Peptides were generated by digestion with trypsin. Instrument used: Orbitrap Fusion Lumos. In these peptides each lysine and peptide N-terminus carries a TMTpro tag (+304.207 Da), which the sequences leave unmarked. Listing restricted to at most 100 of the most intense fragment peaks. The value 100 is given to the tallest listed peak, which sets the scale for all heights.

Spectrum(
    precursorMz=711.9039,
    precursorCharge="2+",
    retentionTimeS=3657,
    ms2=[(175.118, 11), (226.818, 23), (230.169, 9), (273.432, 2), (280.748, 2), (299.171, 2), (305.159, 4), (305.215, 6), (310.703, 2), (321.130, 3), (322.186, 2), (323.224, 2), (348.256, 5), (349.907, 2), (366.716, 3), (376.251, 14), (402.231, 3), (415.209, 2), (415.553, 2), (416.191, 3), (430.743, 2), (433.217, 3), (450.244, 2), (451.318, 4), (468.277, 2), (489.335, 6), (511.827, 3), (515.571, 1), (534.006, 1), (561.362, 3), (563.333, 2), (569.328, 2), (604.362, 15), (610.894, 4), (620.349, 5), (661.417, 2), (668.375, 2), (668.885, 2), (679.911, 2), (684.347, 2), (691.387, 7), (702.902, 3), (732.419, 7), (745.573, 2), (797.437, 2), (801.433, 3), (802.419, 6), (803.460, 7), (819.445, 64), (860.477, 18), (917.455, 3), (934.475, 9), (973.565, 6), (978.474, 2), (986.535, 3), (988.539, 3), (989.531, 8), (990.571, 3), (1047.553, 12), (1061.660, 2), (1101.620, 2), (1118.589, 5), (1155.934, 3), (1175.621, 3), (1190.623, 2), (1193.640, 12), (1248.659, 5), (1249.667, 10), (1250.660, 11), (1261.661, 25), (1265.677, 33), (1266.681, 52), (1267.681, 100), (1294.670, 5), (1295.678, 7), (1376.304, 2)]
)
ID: AIDQAGIQFR
Reliability: near certain
PTMs: only the fixed ones
Calculated monoisotopic mass: 1421.7952 Da
Bonds covered: 9 of 9
Measured neutral mass: 1421.793 Da
Fragment assignments: y1 at 175.118, int(GIQ) at 299.171, y2-NH3 at 305.159, whole tag at 305.215, y2 at 322.186, a1 at 348.256, b1 at 376.251, y3-NH3 at 433.217, y3 at 450.244, b2 at 489.335, y4 at 563.333, b3 at 604.362, y5 at 620.349, y6 at 691.387, prec-H2O^2 at 702.902, b4 at 732.419, y7-NH3 at 802.419, b5 at 803.460, y7 at 819.445, b6 at 860.477, y8 at 934.475, b7 at 973.565, y9 at 1047.553, b8 at 1101.620